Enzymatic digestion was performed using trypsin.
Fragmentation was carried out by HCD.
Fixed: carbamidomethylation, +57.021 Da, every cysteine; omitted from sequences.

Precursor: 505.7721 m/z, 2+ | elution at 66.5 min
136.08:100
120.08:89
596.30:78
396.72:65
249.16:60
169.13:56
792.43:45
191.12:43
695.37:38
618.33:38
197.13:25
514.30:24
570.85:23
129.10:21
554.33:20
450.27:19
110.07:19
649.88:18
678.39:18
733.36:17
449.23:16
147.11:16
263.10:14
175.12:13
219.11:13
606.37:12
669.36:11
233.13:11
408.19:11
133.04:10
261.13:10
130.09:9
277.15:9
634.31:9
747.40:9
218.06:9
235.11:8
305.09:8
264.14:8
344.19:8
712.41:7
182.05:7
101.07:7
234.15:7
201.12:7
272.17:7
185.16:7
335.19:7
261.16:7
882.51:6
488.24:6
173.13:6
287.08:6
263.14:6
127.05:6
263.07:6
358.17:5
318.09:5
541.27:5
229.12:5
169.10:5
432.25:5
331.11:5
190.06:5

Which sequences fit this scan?
FAPVFNTSK (confidence 99%)

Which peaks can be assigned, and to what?
120.08 is Imm-F, 129.10 is y1-H2O, 130.09 is y1-NH3, 147.11 is y1, 191.12 is a2, 219.11 is b2, 234.15 is y2, 335.19 is y3, 344.19 is int. PVF, 396.72 is y7(2+), 449.23 is y4, 596.30 is y5, 695.37 is y6, 792.43 is y7